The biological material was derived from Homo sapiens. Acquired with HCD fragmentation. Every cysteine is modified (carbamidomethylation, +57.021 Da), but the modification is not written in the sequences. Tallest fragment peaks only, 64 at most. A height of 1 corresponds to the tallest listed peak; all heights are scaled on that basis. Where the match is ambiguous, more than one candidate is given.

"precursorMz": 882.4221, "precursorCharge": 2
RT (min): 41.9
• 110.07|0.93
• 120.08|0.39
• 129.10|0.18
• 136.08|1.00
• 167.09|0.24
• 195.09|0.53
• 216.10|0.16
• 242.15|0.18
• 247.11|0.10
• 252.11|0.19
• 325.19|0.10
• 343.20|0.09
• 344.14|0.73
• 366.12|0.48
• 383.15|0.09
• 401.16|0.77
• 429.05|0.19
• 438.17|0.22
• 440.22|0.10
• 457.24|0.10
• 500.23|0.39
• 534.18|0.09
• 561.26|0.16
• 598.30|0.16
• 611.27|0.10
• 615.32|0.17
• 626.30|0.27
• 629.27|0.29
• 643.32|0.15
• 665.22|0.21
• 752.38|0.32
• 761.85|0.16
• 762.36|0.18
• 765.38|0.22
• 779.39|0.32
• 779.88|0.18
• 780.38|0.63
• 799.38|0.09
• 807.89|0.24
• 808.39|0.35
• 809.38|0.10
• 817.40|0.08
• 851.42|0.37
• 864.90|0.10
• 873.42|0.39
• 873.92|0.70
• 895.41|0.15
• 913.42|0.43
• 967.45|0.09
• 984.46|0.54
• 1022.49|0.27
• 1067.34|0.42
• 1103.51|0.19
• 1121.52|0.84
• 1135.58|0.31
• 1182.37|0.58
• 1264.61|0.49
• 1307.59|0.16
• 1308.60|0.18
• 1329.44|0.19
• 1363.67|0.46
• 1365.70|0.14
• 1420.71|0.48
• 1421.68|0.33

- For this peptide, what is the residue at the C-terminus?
  M, that is, methionine.

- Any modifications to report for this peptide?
  Negative.

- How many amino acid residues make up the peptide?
  Peptide length = 17 residues.

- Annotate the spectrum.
  y3 = 344.14, y4 = 401.16, y5 = 500.23, y6 = 629.27, y9 = 913.42, y10 = 984.46, y11 = 1121.52, y11²⁺ = 561.26, y12 = 1307.59, y14²⁺ = 761.85, b3 = 242.15, b4 = 343.20, b5 = 457.24, b6 = 643.32, b7 = 780.38, b8 = 851.42, b10 = 1022.49, b11 = 1135.58, b12 = 1264.61, b13 = 1363.67, b14 = 1420.71, b15²⁺ = 779.39, b16²⁺ = 807.89, y4-H2O = 383.15, y6-H2O = 611.27, y9-H2O = 895.41, y11-H2O = 1103.51, y15-H2O²⁺ = 809.38, b4-H2O = 325.19, b5-NH3 = 440.22, b6-NH3 = 626.30, b16-NH3²⁺ = 799.38, a7 = 752.38, precursor-H2O²⁺ = 873.42, precursor-NH3²⁺ = 873.92, int(GH-CO) = 167.09, int(GH) = 195.09, int(TN) = 216.10, int(GHG) = 252.11, imm. H = 110.07, y14²⁺+i = 762.36, b16²⁺+i = 808.39, y12+i = 1308.60

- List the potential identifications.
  {"AGLTNWHAGNIEVGHGM": 0.99}

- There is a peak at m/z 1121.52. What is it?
  mz=1121.52; ion=y11; description=the last 11 residues (HAGNIEVGHGM), charge 1+